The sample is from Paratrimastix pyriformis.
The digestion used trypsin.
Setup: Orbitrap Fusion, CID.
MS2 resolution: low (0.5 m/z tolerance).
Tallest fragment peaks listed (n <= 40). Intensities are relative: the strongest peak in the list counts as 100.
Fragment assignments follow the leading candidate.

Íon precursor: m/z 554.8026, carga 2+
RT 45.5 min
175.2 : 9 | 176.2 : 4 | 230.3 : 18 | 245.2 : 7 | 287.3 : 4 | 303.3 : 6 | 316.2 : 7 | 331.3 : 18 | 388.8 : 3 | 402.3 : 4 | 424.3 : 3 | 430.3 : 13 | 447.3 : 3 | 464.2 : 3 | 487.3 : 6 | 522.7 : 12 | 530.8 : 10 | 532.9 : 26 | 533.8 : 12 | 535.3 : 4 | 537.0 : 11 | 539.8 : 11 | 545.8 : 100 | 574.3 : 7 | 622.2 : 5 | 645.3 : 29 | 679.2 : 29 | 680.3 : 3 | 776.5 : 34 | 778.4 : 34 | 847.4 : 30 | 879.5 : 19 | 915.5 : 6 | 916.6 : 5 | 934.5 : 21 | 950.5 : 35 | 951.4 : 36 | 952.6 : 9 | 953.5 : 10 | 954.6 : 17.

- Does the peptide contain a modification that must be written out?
  Yes. Modification entry: a TMT 6/10/11-plex tag on the N-terminus.

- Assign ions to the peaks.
  y1 +R = 175.2 | y4 +MAS = 464.2 | y5 +A = 535.3 | y6 +S = 622.2 | y7 +G = 679.2 | y8 +V = 778.4 | b1 +(tmt)-T = 331.3 | b2 +V = 430.3 | b3 +G = 487.3 | b4 +S = 574.3 | b5 +A = 645.3 | b6 +M = 776.5 | b7 +A = 847.4 | b8 +S = 934.5 | y2-NH3 = 245.2 | y3-NH3 = 316.2 | y4-NH3 = 447.3 | a1 = 303.3 | a2 = 402.3 | precursor-H2O²⁺ = 545.8 | y7 iso1 = 680.3

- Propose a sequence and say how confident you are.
  * (tmt)-TVGSAMASR, 0.99